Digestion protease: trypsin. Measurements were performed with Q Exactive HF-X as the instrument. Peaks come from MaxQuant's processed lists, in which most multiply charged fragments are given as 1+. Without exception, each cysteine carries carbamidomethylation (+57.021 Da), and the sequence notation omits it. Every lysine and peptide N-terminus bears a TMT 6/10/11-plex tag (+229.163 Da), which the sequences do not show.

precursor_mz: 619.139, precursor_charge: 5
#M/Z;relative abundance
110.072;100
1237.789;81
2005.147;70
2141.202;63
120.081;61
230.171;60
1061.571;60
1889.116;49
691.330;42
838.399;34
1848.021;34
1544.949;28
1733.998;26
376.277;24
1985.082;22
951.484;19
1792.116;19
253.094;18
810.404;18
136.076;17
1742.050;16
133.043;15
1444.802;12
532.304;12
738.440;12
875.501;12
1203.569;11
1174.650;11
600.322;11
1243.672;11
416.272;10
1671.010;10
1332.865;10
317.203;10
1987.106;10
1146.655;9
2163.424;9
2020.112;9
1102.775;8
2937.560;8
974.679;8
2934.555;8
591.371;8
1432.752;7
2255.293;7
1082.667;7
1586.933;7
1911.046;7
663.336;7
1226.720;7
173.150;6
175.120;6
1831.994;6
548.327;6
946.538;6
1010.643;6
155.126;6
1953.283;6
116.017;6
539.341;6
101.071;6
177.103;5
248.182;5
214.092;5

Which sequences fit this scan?
1. SVDCFLHDFASKSENKYK | 99%

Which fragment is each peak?
110.07	immonium H
120.08	immonium F
133.04	immonium C(cam)
136.08	immonium Y
230.17	cleaved tag
253.09	int(HD)
317.20	b(1)
376.28	y(1)
416.27	b(2)
539.34	y(2)
663.34	a(4)
691.33	b(4)
810.40	a(5)
838.40	b(5)
951.48	b(6)
1010.64	y(4)
1203.57	b(8)
1226.72	y(6)
1671.01	y(8)
1742.05	y(9)
1889.12	y(10)
1987.11	y(11)-17
2141.20	y(12)

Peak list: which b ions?
b1, b2, b4, b5, b6 and b8.

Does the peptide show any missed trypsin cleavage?
2 (after K12 and K16).

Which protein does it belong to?
Syntaxin-binding protein 3 (STXBP3, O00186), residues 87 to 104.

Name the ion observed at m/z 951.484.
m/z 951.484 is due to b(6), that is, the first 6 residues (SVDCFL), charge 1+.